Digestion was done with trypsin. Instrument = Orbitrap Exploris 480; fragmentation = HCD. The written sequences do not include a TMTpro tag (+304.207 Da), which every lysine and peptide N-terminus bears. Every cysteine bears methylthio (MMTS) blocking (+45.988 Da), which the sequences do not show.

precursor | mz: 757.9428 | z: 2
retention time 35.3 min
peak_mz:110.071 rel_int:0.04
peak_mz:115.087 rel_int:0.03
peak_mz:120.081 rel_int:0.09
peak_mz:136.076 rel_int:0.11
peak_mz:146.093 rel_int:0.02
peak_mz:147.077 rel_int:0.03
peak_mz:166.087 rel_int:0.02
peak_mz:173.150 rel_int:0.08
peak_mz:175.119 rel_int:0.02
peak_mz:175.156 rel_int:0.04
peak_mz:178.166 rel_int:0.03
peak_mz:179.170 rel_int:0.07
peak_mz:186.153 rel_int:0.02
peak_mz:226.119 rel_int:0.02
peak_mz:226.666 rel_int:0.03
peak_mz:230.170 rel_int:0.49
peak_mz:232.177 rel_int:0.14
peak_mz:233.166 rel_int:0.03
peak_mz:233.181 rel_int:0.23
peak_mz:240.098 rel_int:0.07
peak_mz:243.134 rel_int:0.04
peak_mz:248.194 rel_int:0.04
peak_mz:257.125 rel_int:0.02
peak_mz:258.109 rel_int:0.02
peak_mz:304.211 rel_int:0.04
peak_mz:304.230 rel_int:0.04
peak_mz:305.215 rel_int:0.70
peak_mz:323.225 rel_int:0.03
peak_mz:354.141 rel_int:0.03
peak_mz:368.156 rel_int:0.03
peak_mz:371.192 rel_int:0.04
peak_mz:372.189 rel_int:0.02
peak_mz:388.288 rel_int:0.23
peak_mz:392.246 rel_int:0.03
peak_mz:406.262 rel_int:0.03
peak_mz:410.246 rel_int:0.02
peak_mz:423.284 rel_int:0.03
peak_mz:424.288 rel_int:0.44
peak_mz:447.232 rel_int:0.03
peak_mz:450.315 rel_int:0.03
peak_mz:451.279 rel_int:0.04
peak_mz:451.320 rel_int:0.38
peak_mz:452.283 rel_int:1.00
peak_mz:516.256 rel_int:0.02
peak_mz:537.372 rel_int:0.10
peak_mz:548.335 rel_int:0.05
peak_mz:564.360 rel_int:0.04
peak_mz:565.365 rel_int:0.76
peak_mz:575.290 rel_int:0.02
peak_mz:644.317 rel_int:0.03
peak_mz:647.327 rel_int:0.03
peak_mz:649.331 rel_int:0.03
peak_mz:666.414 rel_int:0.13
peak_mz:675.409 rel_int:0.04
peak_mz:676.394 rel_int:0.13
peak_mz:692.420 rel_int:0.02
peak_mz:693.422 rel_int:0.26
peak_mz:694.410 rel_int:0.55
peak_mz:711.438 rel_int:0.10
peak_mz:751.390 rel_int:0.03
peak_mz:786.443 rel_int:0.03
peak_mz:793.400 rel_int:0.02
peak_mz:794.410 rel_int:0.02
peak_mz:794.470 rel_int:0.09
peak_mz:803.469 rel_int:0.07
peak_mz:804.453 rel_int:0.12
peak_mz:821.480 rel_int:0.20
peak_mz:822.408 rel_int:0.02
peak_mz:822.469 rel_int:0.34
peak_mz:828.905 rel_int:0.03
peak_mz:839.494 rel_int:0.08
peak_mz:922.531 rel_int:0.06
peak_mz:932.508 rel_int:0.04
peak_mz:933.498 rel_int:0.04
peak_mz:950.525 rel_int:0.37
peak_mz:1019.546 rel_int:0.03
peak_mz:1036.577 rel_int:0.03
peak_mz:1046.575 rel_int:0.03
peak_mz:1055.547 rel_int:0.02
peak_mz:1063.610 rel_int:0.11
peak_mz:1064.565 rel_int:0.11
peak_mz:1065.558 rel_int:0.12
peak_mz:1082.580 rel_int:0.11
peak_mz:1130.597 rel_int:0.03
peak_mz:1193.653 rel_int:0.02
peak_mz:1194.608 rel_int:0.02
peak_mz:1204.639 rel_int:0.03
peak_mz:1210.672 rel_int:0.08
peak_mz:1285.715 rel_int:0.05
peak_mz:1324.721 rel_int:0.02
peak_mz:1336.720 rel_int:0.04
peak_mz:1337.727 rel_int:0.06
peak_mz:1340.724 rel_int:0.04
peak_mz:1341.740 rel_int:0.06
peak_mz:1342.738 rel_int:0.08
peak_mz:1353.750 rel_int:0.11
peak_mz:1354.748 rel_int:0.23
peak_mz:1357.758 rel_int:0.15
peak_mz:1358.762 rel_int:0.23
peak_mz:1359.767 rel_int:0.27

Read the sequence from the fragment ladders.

The neutral mass is 1513.871 Da for the 2+ precursor at m/z 757.9428.

y series read C-terminus first; origin at water plus a proton (19.018):
y1 451.320: +432.302 = K(+304.21)
y3 693.422: +242.102 = a gap that could be N + Q
y4 821.480: +128.058 = Q
y6 1063.610: +242.130 = a gap that could be E + L/I
Interval from the last y ion to the full peptide (MH+): 451.27 = F with the terminal +304.21

In the b series, reading runs from the N-terminus and begins at a proton (1.007):
b1 452.283: +451.276 = F with the terminal +304.21
b2 565.365: +113.082 = L/I
b3 694.410: +129.045 = E
b4 822.469: +128.059 = Q
b5 950.525: +128.056 = Q
b6 1064.565: +114.040 = N
From the final b ion to the whole peptide (MH+ minus water): 432.30 = K(+304.21)

The peptide FLEQQNK is the match, with a theoretical mass of 1513.875 Da. The ladders do not distinguish L from I.

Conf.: 0.98
Ions assigned: {"451.320": "y1", "693.422": "y3", "821.480": "y4", "1063.610": "y6", "452.283": "b1", "565.365": "b2", "694.410": "b3", "822.469": "b4", "950.525": "b5", "1064.565": "b6", "548.335": "y2-NH3", "675.409": "y3-H2O", "803.469": "y4-H2O", "676.394": "b3-H2O", "804.453": "b4-H2O", "933.498": "b5-NH3", "424.288": "a1", "537.372": "a2", "666.414": "a3", "794.470": "a4", "922.531": "a5", "1036.577": "a6", "240.098": "int EQ-H2O", "243.134": "int LE", "257.125": "int QQ", "258.109": "int EQ", "371.192": "int LEQ", "120.081": "imm. F", "305.215": "whole tag", "1065.558": "b6+i"}